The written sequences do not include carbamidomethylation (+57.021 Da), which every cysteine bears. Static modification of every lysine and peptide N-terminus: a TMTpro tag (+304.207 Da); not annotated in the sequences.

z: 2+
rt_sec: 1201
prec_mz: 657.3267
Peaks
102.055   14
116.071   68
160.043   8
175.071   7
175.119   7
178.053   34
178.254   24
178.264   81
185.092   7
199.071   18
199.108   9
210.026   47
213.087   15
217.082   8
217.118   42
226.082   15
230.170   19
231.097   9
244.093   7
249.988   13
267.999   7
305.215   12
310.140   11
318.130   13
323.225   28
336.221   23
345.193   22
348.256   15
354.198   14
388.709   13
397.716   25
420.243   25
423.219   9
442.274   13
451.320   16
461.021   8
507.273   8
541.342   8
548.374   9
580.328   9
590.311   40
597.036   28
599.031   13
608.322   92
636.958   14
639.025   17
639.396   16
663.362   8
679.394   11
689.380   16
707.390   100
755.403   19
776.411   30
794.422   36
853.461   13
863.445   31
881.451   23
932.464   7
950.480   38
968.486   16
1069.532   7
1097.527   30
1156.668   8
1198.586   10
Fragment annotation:
y(1): 116.071
y(2): 217.118
b(1): 420.243
b(2): 507.273
b(3): 608.322
b(4): 707.390
b(5): 794.422
b(6): 881.451
b(7): 968.486
b(8): 1097.527
b(9): 1198.586
y(2)-18: 199.108
b(3)-18: 590.311
b(4)-18: 689.380
b(5)-18: 776.411
b(6)-18: 863.445
b(7)-18: 950.480
a(3): 580.328
a(4): 679.394
a(6): 853.461
a(8): 1069.532
SS internal: 175.071
SE-18 internal: 199.071
ET-18 internal: 213.087
SE internal: 217.082
ET internal: 231.097
SET internal: 318.130
imm. E: 102.055
cleaved tag: 305.215
Match: DSTVSSSETP, 99%
Modifications: only the fixed ones
Elemental formula: C47[13C]7H89N11[15N]2O24
Explained intensity: 55%
Cleavages seen: 9 of 9
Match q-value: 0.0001
Protein: FAS-associated death domain protein (Fadd, Q61160)
Taxon: Mus musculus
Measured neutral mass: 1312.639 Da
Residues whose order the peaks leave open: none

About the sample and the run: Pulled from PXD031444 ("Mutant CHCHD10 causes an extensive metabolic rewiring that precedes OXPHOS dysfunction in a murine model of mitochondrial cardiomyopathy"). Derived from Mus musculus. The sample: material: heart. The peptides come from proteins digested with trypsin. Spectra from Orbitrap Fusion Lumos, fragmentation method HCD.